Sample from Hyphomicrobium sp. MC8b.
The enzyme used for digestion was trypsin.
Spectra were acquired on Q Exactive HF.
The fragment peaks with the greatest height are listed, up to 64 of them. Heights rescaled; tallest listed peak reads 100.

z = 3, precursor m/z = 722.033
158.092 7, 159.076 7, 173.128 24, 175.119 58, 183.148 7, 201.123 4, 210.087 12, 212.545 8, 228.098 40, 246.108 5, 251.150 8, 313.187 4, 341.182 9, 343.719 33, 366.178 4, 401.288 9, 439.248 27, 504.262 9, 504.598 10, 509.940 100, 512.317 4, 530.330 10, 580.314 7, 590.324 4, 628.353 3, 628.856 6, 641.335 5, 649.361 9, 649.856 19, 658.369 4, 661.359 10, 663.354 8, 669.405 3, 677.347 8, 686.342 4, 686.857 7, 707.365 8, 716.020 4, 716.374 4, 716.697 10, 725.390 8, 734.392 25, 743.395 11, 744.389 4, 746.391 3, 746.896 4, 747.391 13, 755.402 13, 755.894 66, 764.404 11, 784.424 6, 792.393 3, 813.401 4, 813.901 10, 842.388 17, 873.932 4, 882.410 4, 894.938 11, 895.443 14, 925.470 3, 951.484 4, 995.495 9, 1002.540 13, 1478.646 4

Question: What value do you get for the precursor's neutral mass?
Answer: Mass (neutral) 2163.077 Da, computed as (m/z − 1.00728) × 3.

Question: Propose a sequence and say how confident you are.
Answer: GTSIYDPDRMNLDRELIR
Conf.: confident, 99%

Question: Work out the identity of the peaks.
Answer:
158.092: y(1)-NH3
159.076: b(2)
173.128: int. SI-CO
175.119: y(1)
201.123: int. SI
228.098: b(3)-H2O
246.108: b(3)
341.182: b(4)-H2O
343.719: y(5)++
401.288: y(3)
512.317: y(4)-H2O
530.330: y(4)
580.314: y(9)++
649.361: y(10)-H2O++
649.856: y(10)-NH3++
658.369: y(10)++
669.405: y(5)-NH3
707.365: y(11)-NH3++
716.020: precursor-H2O+++
755.402: y(12)-H2O++
755.894: y(12)-NH3++
764.404: y(12)++
784.424: y(6)-NH3
813.401: y(13)-NH3++
882.410: b(15)++
894.938: y(14)-NH3++
895.443: y(14)-NH3++ iso1
951.484: y(15)-NH3++
995.495: b(17)++
1478.646: b(13)

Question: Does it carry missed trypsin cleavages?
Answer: Yes; the enzyme missed 2, after R9 and R14.

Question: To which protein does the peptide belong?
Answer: Outer membrane protein assembly factor BamA (bamA, N0B5K9, Hyphomicrobium denitrificans), residues 223 to 240.

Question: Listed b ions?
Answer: b2, b3, b13, b15 and b17.

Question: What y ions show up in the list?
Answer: y1, y3, y4, y5, y9, y10 and y12.